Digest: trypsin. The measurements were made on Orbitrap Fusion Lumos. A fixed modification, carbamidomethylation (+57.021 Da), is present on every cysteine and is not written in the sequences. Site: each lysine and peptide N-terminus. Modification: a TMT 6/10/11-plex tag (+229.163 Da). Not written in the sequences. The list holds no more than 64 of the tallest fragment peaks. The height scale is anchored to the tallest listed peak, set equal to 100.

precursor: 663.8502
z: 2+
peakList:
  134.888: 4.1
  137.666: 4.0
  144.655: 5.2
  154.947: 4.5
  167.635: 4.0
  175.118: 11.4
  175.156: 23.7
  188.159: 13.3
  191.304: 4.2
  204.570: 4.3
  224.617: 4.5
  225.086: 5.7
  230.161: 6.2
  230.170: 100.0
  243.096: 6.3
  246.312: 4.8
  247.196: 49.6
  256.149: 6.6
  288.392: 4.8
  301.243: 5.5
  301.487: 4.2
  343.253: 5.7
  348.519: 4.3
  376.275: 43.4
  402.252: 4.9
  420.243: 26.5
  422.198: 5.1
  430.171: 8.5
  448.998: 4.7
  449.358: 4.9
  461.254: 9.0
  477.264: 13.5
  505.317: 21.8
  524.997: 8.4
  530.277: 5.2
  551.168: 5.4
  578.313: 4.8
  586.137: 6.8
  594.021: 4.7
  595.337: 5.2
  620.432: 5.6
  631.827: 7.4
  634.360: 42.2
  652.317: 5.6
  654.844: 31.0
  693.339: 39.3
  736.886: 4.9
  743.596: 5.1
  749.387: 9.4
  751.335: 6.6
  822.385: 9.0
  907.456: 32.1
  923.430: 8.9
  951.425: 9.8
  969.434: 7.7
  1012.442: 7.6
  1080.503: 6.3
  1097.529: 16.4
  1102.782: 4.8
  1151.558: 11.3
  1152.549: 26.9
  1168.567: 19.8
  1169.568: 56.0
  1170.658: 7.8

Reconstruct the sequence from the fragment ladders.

The neutral mass calculated from the precursor m/z 663.8502 and charge 2+ is 1325.686 Da.

Series: y; read from: C-terminus; start: water plus a proton (19.018):
y1 376.275: +357.257 = K(+229.16)
y2 505.317: +129.042 = E
y3 634.360: +129.043 = E
y4 749.387: +115.027 = D
y6 907.456: +158.069 = tentatively A + S, or G + T, order unknown
Remaining mass between the last y ion and MH+: 419.24 = W(+3.99) with the terminal +229.16

b series, read from the N-terminus, starting from a proton (1.007):
b1 420.243: +419.236 = W(+3.99) with the terminal +229.16
b2 477.264: +57.021 = G
b3 578.313: +101.049 = T
b4 693.339: +115.026 = D
b5 822.385: +129.046 = E
b6 951.425: +129.040 = E
Subtract the last b ion from the whole peptide (MH+, less water): 357.26 = K(+229.16)

This spectrum was matched to W[Trp->Kynurenin]GTDEEK, which has a computed mass of 1325.687 Da.

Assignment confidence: 90%
Labelled peaks: 230.17 [intact tag]; 376.28 [y1]; 634.36 [y3]; 693.34 [b4]; 907.46 [y6]; 654.84 [p-H2O^2]; 420.24 [b1]; 505.32 [y2]; 477.26 [b2]; 951.43 [b6]; 749.39 [y4]; 822.39 [b5]; 923.43 [a6]; 578.31 [b3]